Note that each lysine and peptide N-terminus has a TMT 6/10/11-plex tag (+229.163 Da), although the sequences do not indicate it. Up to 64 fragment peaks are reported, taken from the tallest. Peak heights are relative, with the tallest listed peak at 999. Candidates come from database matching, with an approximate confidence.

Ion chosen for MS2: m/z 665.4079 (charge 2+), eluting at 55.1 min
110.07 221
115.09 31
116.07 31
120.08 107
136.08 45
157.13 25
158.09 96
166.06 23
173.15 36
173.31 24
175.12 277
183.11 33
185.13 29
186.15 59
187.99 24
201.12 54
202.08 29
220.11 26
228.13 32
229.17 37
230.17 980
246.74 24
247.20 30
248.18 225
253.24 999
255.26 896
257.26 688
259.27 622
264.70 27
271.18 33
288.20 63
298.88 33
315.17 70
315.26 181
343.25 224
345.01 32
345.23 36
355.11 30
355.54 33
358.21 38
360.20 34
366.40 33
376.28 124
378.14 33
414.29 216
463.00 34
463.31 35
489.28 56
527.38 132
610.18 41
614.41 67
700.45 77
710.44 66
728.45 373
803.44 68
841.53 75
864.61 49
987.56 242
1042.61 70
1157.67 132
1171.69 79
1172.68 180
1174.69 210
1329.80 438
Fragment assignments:
175.12 → y1+ +R
288.20 → y2+ +L
489.28 → y4+ +NS
803.44 → y7+ +SNI
987.56 → y9+ +AL
343.25 → b1+ +L
414.29 → b2+ +A
527.38 → b3+ +L
614.41 → b4+ +S
728.45 → b5+ +N
841.53 → b6+ +I
1042.61 → b8+ +NS
158.09 → y1-NH3+
271.18 → y2-NH3+
358.21 → y3-NH3+
710.44 → b5-H2O+
315.26 → a1+
700.45 → a5+
315.17 → int(LSN)
230.17 → whole tag
Peptide call: LALSNINSLR, 0.99
PTMs: only the fixed ones; Chemical formula: C55[13C]4H105N16[15N]O17; Precursor mass error: +2.5 ppm; Intensity explained: 36%; Bonds covered: 8 of 9; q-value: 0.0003

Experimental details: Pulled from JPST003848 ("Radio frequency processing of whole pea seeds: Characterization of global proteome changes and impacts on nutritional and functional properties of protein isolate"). The sample originates from Lathyrus oleraceus subsp. oleraceus. Experimental condition: material: seed protein isolate. Digestion protease: trypsin. The spectra were recorded on Q Exactive.